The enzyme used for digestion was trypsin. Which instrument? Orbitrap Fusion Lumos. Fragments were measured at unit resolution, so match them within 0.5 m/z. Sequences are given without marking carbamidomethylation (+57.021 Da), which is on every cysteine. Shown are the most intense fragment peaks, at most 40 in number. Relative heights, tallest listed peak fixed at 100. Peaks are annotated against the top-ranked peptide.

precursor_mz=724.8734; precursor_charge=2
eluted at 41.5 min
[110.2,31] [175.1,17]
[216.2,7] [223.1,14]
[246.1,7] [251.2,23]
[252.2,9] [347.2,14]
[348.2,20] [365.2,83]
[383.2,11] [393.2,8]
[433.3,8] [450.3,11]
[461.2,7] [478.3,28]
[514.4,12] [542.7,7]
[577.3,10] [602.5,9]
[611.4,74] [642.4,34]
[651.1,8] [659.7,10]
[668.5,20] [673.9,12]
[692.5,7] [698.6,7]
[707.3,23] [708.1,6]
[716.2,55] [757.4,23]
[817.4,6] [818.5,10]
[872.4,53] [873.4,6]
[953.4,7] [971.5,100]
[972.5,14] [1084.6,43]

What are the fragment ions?
175.1 y1 +R; 246.1 y2 +A; 383.2 y3 +H; 514.4 y4 +M; 642.4 y5 +K; 757.4 y6 +D; 872.4 y7 +D; 971.5 y8 +V; 1084.6 y9 +L; 542.7 y9^2+; 611.4 y10^2+ +H; 668.5 y11^2+ +N; 365.2 b3 +LNH; 478.3 b4 +L; 577.3 b5 +V; 692.5 b6 +D; 953.4 y8-H2O; 347.2 b3-H2O; 348.2 b3-NH3; 461.2 b4-NH3; 450.3 a4; 602.5 b10^2+ or y10-H2O^2+; 716.2 precursor-H2O^2+; 110.2 immonium H; 873.4 y7 13C; 972.5 y8 13C

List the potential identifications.
LNHLVDDKMHAR
Assignment confidence: 99%
Runners-up: none

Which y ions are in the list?
y1, y2, y3, y4, y5, y6, y7, y8, y9, y10 and y11.

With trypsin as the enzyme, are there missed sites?
1 (after K8).

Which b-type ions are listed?
b3, b4, b5 and b6.

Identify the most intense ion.
Ion: y8. m/z: 971.5. Corresponds to the last 8 residues (VDDKMHAR), charge 1+.